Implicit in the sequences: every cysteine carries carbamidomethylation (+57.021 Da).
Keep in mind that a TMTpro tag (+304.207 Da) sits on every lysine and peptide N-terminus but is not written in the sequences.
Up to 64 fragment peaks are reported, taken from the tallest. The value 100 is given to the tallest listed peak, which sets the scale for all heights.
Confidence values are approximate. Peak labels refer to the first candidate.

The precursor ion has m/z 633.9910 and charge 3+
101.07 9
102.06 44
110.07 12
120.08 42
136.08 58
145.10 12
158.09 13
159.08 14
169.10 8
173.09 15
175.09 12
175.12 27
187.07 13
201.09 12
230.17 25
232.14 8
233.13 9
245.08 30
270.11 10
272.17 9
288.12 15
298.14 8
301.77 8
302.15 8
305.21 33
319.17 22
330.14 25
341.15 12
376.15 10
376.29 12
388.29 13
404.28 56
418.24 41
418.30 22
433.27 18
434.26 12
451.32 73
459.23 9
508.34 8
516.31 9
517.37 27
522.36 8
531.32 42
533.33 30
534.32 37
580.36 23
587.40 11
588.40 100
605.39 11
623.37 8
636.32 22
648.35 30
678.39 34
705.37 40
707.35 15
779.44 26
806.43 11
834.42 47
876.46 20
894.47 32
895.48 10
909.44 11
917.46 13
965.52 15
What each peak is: 175.12: y1 | 232.14: y2 | 319.17: y3 | 418.24: y4 | 531.32: y5 | 678.39: y6 | 779.44: y7 | 894.47: y8 | 404.28: b1 | 533.33: b2 | 648.35: b3 | 705.37: b4 | 834.42: b5 | 158.09: y1-17 | 302.15: y3-17 | 876.46: y8-18 | 917.46: b6-18 | 376.29: a1 | 270.11: internal-GET-18 | 288.12: internal-GET | 102.06: E immonium | 120.08: F immonium | 305.21: tag ion
First choice: VEDGETADTFIVSGR, 99%
Modified residues: only the fixed ones; Theoretical neutral mass: 1898.9546 Da; Precursor mass error: -1.8 ppm; Intensity explained: 45%; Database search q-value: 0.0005; Precursor neutral mass: 1898.951 Da; Stretches of unproven order: T6-A7

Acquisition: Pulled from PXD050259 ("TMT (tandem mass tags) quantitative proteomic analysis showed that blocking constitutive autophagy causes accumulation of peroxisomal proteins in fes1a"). The material is from Arabidopsis thaliana. Sample details: material: seedlings; medium: MS solid medium. Protein cleavage by trypsin. Acquired on Q Exactive HF with HCD.